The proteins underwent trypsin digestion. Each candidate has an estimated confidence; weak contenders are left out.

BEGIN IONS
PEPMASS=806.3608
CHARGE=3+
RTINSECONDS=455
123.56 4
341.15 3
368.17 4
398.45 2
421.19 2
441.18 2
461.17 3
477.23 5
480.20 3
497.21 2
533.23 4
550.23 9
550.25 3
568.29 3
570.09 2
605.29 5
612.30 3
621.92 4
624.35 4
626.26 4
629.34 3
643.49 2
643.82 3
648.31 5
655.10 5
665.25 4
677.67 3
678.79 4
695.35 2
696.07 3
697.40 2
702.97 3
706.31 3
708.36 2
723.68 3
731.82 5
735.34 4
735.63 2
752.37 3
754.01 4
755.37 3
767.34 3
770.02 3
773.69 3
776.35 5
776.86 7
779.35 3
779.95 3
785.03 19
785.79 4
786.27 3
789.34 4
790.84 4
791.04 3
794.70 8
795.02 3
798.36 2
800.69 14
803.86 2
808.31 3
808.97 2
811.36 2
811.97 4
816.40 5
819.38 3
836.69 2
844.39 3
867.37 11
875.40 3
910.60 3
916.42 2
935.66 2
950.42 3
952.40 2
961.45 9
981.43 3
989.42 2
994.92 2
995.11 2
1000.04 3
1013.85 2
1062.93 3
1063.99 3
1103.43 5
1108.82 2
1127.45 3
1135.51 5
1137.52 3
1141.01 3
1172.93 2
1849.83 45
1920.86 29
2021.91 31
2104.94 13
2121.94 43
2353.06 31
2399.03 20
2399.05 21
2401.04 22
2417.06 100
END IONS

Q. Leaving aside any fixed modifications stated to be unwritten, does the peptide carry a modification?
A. Yes, specifically oxidation on M1.

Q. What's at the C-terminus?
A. It is lysine (K).

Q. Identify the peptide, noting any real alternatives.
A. M(+15.99)FTTAPDQVDKDNADFQESNK 99%

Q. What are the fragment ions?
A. 368.17 y6-NH3^2, 477.23 y4, 497.21 b4, 550.23 b5-H2O, 605.29 y5, 648.31 y11^2, 731.82 b13-NH3^2, 735.34 y6-NH3, 752.37 y6, 767.34 b14-NH3^2, 785.03 prec-CH4SO^3, 800.69 prec-NH3^3, 819.38 y14^2, 844.39 b8-CH4SO, 867.37 y7, 916.42 y16-H2O^2, 952.40 y17-NH3^2, 989.42 b9-H2O, 1127.45 b20-NH3^2, 1135.51 y20^2, 1849.83 y16, 1920.86 y17, 2021.91 y18, 2104.94 y19-H2O, 2417.06 prec

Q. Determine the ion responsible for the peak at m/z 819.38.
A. m/z 819.38 corresponds to y14^2, i.e. the last 14 residues (QVDKDNADFQESNK), charge 2+.

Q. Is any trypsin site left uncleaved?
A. Missed after K11; count 1.